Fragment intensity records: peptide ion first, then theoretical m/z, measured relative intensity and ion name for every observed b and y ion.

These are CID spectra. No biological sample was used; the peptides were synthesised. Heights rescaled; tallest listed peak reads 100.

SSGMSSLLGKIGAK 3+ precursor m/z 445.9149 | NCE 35
> 581.3367   100 <y12^2>
> 624.8527   22 <y13^2>
> 487.3057   22 <y10^2>
> 552.8259   13 <y11^2>
> 175.0713   11 <b2>
> 147.1128   6 <y1>
> 275.1714   6 <y3>
> 287.1896   3 <y6^2>
> 400.2737   3 <y8^2>
> 573.3719   3 <y6>
> 363.1333   3 <b4>
> 388.2554   2 <y4>
> 232.0928   2 <b3>
> 595.3159   2 <b13^2>
> 686.4559   1 <y7>
> 516.3504   1 <y5>
> 537.1973   1 <b6>
> 650.2814   1 <b7>
> 559.7974   1 <b12^2>
> 474.7446   1 <b10^2>
> 218.1499   1 <y2>
> 763.3655   1 <b8>
> 820.3869   1 <b9>
> 973.6041   1 <y10>
> 138.0893   1 <y3^2>
> 799.5400   1 <y8>
> 948.4819   1 <b10>

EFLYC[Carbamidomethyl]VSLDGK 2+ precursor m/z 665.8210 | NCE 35
> 778.3763   100 <y7>
> 519.2773   94 <y5>
> 941.4397   69 <y8>
> 618.3457   35 <y6>
> 319.1612   26 <y3>
> 1054.5238   25 <y9>
> 527.7655   20 <y9^2>
> 471.2235   17 <y8^2>
> 432.2453   14 <y4>
> 277.1183   14 <b2>
> 390.2024   12 <b3>
> 812.3647   9 <b6>
> 553.2657   8 <b4>
> 1012.4808   7 <b8>
> 204.1343   4 <y2>
> 713.2963   4 <b5>
> 601.2997   4 <y10^2>
> 1127.5078   3 <b9>
> 1201.5922   3 <y10>
> 899.3968   3 <b7>
> 260.1423   1 <y5^2>
> 1184.5293   1 <b10>

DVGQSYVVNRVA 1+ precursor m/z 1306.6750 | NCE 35
> 1191.6481   100 <y11>
> 1118.5588   18 <b10>
> 1217.6273   8 <b11>
> 1092.5796   3 <y10>
> 820.4676   2 <y7>
> 907.4996   2 <y8>
> 749.3464   2 <b7>
> 848.4149   1 <b8>
> 657.4042   1 <y6>
> 650.2780   1 <b6>
> 1035.5582   1 <y9>
> 558.3358   1 <y5>
> 459.2674   1 <y4>
> 487.2147   1 <b5>
> 962.4578   1 <b9>
> 400.1827   1 <b4>

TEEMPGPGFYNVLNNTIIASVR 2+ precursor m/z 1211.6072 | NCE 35
> 966.5205   100 <y18^2>
> 1100.6422   9 <y10>
> 987.5582   6 <y9>
> 1313.7535   6 <y12>
> 1032.0408   6 <y19^2>
> 1476.8169   6 <y13>
> 545.3406   5 <y5>
> 889.4834   4 <y16^2>
> 1932.0338   3 <y18>
> 432.2565   3 <y4>
> 1109.4608   3 <b10>
> 1322.5721   3 <b12>
> 1096.5620   3 <y20^2>
> 873.5153   3 <y8>
> 1777.9596   2 <y16>
> 946.3975   2 <b9>
> 1199.7107   2 <y11>
> 1435.6562   2 <b13>
> 1990.9579   2 <b18>
> 759.4723   1 <y7>
> 1834.9810   1 <y17>
> 917.9941   1 <y17^2>
> 658.4246   1 <y6>
> 1623.8854   1 <y14>
> 1877.8738   1 <b17>
> 361.2194   1 <y3>
> 1549.6991   1 <b14>
> 1663.7421   1 <b15>
> 1764.7898   1 <b16>
> 491.1806   1 <b4>
> 799.3291   1 <b8>
> 1680.9067   1 <y15>
> 360.1401   1 <b3>
> 645.2549   1 <b6>
> 1223.5038   1 <b11>
> 588.2334   1 <b5>
> 742.3076   1 <b7>
> 600.3589   1 <y11^2>
> 812.4463   1 <y14^2>
> 657.3804   1 <y12^2>
> 738.9121   1 <y13^2>

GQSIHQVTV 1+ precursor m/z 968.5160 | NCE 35
> 750.3893   100 <b7>
> 651.3209   36 <b6>
> 851.4370   35 <b8>
> 583.3198   19 <y5>
> 523.2623   12 <b5>
> 783.4359   5 <y7>
> 696.4039   2 <y6>
> 446.2609   1 <y4>
> 386.2034   1 <b4>
> 911.4945   1 <y8>

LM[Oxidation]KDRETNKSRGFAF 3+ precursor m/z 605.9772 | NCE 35
> 778.4024   100 <y13^2>
> 578.7909   65 <y10^2>
> 825.9227   36 <b14^2>
> 684.3464   23 <y6>
> 714.3549   21 <y12^2>
> 656.8415   21 <y11^2>
> 812.4413   17 <y7>
> 514.2696   15 <y9^2>
> 566.7926   13 <b9^2>
> 790.4041   11 <b13^2>
> 597.3143   9 <y5>
> 851.9201   8 <y14^2>
> 504.2487   7 <b4>
> 789.3923   6 <b6>
> 406.7243   4 <y7^2>
> 688.3592   4 <b11^2>
> 502.7451   4 <b8^2>
> 926.4843   4 <y8>
> 463.7458   4 <y8^2>
> 261.1267   3 <b2>
> 441.2133   2 <y4>
> 445.7237   2 <b7^2>
> 1004.4830   2 <b8>
> 660.3497   2 <b5>
> 237.1234   2 <y2>
> 395.1998   1 <b6^2>
> 890.4400   1 <b7>
> 384.1918   1 <y3>
> 1027.5320   1 <y9>
> 716.8699   1 <b12^2>
> 389.2217   1 <b3>
> 1156.5746   1 <y10>
> 1219.6100   1 <b10>
> 610.3086   1 <b10^2>
> 1132.5779   1 <b9>
> 1375.7111   1 <b11>
> 195.1145   1 <b3^2>
> 299.1608   1 <y5^2>
> 166.0863   1 <y1>

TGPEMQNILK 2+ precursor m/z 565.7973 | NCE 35
> 486.7628   100 <y8^2>
> 487.3239   100 <y4>
> 746.4229   10 <y6>
> 515.2735   9 <y9^2>
> 615.3824   8 <y5>
> 984.4819   4 <b9>
> 260.1969   3 <y2>
> 875.4655   3 <y7>
> 871.3978   3 <b8>
> 972.5182   3 <y8>
> 516.2123   3 <b5>
> 385.1718   2 <b4>
> 644.2708   1 <b6>
> 373.2809   1 <y3>
> 1029.5398   1 <y9>
> 256.1292   1 <b3>
> 758.3138   1 <b7>
> 438.2364   1 <y7^2>
> 308.1949   1 <y5^2>
> 159.0764   1 <b2>

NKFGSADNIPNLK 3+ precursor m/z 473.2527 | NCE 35
> 588.3064   100 <y11^2>
> 834.3741   53 <b8>
> 260.1969   52 <y2>
> 417.6907   49 <b8^2>
> 360.6692   44 <b7^2>
> 243.1452   38 <b2>
> 236.1499   36 <y4^2>
> 584.3766   32 <y5>
> 698.4196   31 <y6>
> 407.2269   30 <y7^2>
> 374.2398   28 <y3>
> 720.3311   27 <b7>
> 605.3042   26 <b6>
> 579.7805   24 <b11^2>
> 349.7134   22 <y6^2>
> 442.7455   16 <y8^2>
> 636.3226   13 <b12^2>
> 947.4581   12 <b9>
> 534.2671   12 <b5>
> 303.1557   12 <b6^2>
> 390.2136   11 <b3>
> 514.7722   11 <y10^2>
> 292.6920   10 <y5^2>
> 447.2350   10 <b4>
> 813.4465   9 <y7>
> 147.1128   8 <y1>
> 652.3539   7 <y12^2>
> 471.2926   3 <y4>
> 486.2614   2 <y9^2>
> 522.7591   2 <b10^2>
> 884.4836   1 <y8>
> 224.1212   1 <b4^2>

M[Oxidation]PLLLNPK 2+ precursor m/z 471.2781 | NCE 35
> 584.3477   100 <b5>
> 584.3766   100 <y5>
> 358.1795   84 <b3>
> 358.2085   84 <y3>
> 697.4607   68 <y6>
> 244.1656   58 <y2>
> 245.0954   33 <b2>
> 794.5134   29 <y7>
> 698.3906   26 <b6>
> 397.7604   20 <y7^2>
> 795.4433   10 <b7>
> 147.1128   2 <y1>
> 349.2340   1 <y6^2>
> 292.6920   1 <y5^2>

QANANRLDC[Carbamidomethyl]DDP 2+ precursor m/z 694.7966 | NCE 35
> 637.2650   100 <b11^2>
> 506.1552   19 <y4>
> 883.4380   10 <b8>
> 621.1821   9 <y5>
> 768.4111   9 <b7>
> 655.3270   6 <b6>
> 1273.5226   6 <b11>
> 579.7515   5 <b10^2>
> 1189.4902   5 <y10>
> 595.2488   5 <y10^2>
> 1158.4956   4 <b10>
> 499.2259   4 <b5>
> 734.2662   4 <y6>
> 890.3672   4 <y7>
> 1075.4473   3 <y9>
> 231.0975   3 <y2>
> 1004.4102   3 <y8>
> 1043.4688   2 <b9>
> 630.7673   2 <y11^2>
> 346.1245   2 <y3>
> 522.2380   2 <b9^2>
> 538.2273   2 <y9^2>
> 385.1830   1 <b4>
> 442.2227   1 <b8^2>
> 314.1459   1 <b3>
> 328.1672   1 <b6^2>
> 502.7087   1 <y8^2>
> 1260.5273   1 <y11>
> 200.1030   1 <b2>

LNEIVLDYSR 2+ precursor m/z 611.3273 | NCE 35
> 752.3937   100 <y6>
> 653.3253   81 <y5>
> 540.2413   46 <y4>
> 865.4778   37 <y7>
> 994.5204   34 <y8>
> 357.1768   34 <b3>
> 425.2143   32 <y3>
> 569.3293   32 <b5>
> 470.2609   30 <b4>
> 682.4134   17 <b6>
> 228.1343   16 <b2>
> 797.4404   9 <b7>
> 262.1510   6 <y2>
> 960.5037   5 <b8>
> 1047.5356   3 <b9>
> 554.7853   3 <y9^2>
> 1108.5634   2 <y9>
> 497.7638   1 <y8^2>
> 175.1190   1 <y1>
> 327.1663   1 <y5^2>
> 376.7005   1 <y6^2>
> 433.2425   1 <y7^2>

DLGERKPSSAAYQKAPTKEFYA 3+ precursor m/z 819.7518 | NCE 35
> 766.3968   100 <b14^2>
> 1103.0686   42 <b20^2>
> 855.4247   40 <y7>
> 926.4618   34 <y8>
> 965.0131   32 <b18^2>
> 801.9153   31 <b15^2>
> 1029.5343   26 <b19^2>
> 702.3493   23 <b13^2>
> 1054.5568   15 <y9>
> 638.3200   12 <b12^2>
> 796.4312   11 <b7>
> 1022.0366   11 <y18^2>
> 1112.5695   10 <b11>
> 699.3784   9 <b6>
> 787.8961   8 <y14^2>
> 708.8615   8 <y12^2>
> 744.3801   8 <y13^2>
> 1275.6328   7 <b12>
> 758.3719   7 <y6>
> 900.9656   6 <b17^2>
> 571.2834   6 <b5>
> 657.3243   6 <y5>
> 1041.5323   5 <b10>
> 673.3430   4 <y11^2>
> 1182.6154   4 <y10>
> 253.1183   4 <y2>
> 556.7884   3 <b11^2>
> 850.4418   3 <b16^2>
> 527.7820   3 <y9^2>
> 1403.6914   3 <b13>
> 521.2698   3 <b10^2>
> 1115.0686   3 <y20^2>
> 1345.6787   2 <y11>
> 883.4632   2 <b8>
> 1184.6002   2 <b21^2>
> 879.9385   2 <y16^2>
> 943.9860   2 <y17^2>
> 970.4952   2 <b9>
> 415.1823   2 <b4>
> 400.1867   2 <y3>
> 529.2293   1 <y4>
> 398.7192   1 <b7^2>
> 1086.5579   1 <y19^2>
> 1602.8235   1 <b15>
> 463.7346   1 <y8^2>
> 1416.7158   1 <y12>
> 286.1397   1 <b3>
> 286.1454   1 <b5^2>
> 485.7513   1 <b9^2>
> 428.2160   1 <y7^2>
> 831.4121   1 <y15^2>
> 1171.6106   1 <y21^2>
> 329.1658   1 <y5^2>
> 1531.7864   1 <b14>
> 379.6896   1 <y6^2>
> 1487.7529   1 <y13>
> 350.1928   1 <b6^2>
> 1574.7849   1 <y14>
> 229.1183   1 <b2>
> 1661.8170   1 <y15>